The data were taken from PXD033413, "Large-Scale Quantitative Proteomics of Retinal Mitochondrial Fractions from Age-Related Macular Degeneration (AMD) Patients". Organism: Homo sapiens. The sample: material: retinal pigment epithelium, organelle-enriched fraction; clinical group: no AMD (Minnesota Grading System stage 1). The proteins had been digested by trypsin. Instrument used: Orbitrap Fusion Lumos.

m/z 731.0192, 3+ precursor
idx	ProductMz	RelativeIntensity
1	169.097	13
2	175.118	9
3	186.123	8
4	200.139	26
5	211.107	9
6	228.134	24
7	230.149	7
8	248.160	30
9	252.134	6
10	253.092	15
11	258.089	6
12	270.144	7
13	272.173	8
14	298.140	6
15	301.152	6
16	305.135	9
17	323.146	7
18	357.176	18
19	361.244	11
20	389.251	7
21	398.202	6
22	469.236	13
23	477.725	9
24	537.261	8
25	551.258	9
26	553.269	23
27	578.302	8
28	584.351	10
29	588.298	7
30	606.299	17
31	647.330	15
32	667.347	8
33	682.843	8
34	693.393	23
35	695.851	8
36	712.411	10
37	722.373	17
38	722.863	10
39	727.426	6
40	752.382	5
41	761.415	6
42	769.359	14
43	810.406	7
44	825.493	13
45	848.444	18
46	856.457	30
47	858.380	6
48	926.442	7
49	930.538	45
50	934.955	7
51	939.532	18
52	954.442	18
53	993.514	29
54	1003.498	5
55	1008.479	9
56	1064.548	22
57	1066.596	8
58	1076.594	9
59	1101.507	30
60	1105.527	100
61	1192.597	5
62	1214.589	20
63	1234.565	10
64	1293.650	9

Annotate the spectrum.
y1 at 175.118 | y2 at 272.173 | b3-H2O at 305.135 | b3 at 323.146 | y6 at 584.351 | y12²⁺ at 667.347 | y13²⁺ at 695.851 | y7 at 712.411 | y14²⁺ at 752.382 | y8 at 825.493 | b8 at 858.380 | y17-NH3²⁺ at 926.442 | y17²⁺ at 934.955 | y9 at 939.532 | y18²⁺ at 1003.498 | y10 at 1076.594

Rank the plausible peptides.
GQHSYDLGPC(+57.02)HNLQAALGPR, 99%